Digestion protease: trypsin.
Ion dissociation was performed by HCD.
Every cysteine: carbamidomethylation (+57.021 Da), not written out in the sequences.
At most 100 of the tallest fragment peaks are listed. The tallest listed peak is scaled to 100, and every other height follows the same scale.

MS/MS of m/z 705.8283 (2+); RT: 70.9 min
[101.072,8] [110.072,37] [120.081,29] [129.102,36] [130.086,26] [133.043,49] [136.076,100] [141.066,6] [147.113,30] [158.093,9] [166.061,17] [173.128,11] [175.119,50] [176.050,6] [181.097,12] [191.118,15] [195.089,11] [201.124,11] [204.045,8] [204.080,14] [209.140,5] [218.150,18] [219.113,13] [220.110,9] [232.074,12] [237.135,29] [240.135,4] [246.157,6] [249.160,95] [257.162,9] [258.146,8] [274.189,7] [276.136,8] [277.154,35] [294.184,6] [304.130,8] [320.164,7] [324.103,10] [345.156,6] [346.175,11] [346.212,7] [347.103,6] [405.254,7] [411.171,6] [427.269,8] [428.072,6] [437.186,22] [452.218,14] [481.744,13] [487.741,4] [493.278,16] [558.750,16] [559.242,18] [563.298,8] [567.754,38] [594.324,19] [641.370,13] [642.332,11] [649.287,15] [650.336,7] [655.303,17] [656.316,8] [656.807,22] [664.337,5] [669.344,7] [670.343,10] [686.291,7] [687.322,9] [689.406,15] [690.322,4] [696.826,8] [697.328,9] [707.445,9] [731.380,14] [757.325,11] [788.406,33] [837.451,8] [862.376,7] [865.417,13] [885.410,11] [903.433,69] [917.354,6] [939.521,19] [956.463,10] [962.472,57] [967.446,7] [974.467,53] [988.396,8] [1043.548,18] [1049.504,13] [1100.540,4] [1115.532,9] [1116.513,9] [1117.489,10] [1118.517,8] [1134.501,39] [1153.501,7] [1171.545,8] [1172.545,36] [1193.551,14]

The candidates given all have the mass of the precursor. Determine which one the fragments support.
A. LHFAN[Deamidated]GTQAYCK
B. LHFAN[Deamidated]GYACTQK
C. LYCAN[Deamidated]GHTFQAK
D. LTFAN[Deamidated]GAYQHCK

C; LYCAN[Deamidated]GHTFQAK.

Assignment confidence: near certain, 99%
What each peak is: 101.072 = imm. Q | 110.072 = imm. H | 120.081 = imm. F | 129.102 = y1-H2O | 130.086 = y1-NH3 | 133.043 = imm. C(cam) | 136.076 = imm. Y | 147.113 = y1 | 195.089 = internal GH | 201.124 = y2-NH3 | 204.080 = internal CA-CO | 218.150 = y2 | 232.074 = internal CA | 249.160 = a2 | 276.136 = internal FQ | 277.154 = b2 | 324.103 = internal YC | 346.212 = y3 | 347.103 = internal CAN[Deamidated] | 437.186 = b3 | 452.218 = y8^2+ | 487.741 = y9^2+ | 493.278 = y4 | 558.750 = y10-H2O^2+ | 559.242 = y10-NH3^2+ | 567.754 = y10^2+ | 594.324 = y5 | 649.287 = y11^2+ | 696.826 = precursor-H2O^2+ | 697.328 = precursor-H2O^2+ 13C | 731.380 = y6 | 788.406 = y7 | 903.433 = y8 | 956.463 = y9-H2O | 974.467 = y9 | 1134.501 = y10